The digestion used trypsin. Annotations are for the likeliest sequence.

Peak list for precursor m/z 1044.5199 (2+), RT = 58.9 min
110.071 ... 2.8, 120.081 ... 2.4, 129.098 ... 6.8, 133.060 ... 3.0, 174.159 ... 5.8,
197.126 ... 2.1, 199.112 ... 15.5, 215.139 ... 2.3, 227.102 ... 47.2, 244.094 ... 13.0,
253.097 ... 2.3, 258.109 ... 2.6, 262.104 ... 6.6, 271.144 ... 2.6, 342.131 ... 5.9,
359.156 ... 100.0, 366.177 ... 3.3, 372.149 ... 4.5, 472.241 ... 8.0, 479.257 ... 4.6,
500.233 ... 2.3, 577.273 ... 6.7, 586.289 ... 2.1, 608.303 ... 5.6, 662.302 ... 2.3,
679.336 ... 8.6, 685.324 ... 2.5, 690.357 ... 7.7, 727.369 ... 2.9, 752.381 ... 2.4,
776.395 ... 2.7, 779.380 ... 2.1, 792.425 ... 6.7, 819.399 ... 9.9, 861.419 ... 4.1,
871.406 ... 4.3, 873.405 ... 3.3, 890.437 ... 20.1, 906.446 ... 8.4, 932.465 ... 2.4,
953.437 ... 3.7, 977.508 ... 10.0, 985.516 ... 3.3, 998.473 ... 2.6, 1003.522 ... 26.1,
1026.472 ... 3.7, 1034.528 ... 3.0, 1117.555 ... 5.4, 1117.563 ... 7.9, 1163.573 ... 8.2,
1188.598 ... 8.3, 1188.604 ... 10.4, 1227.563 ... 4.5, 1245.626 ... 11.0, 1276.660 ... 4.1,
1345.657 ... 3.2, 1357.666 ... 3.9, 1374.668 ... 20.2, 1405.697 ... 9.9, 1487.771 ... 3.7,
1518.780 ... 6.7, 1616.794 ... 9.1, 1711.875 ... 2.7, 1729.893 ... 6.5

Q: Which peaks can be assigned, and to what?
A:
110.071 → imm. H
133.060 → y1
227.102 → PE internal
244.094 → y2-H2O
258.109 → AGE internal
262.104 → y2
342.131 → y3-NH3
359.156 → y3
366.177 → HDI internal
372.149 → NAGE internal
472.241 → y4
577.273 → b5
586.289 → b11-NH3 2+
690.357 → b6
819.399 → b7
873.405 → b8-NH3
890.437 → b8
985.516 → b9-H2O
1003.522 → b9
1117.563 → b10
1188.598 → b11
1245.626 → b12
1374.668 → b13
1616.794 → b15
1711.875 → b16-H2O
1729.893 → b16

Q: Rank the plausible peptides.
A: NPHDIIEAINAGEIEIPEN
Confidence: 99%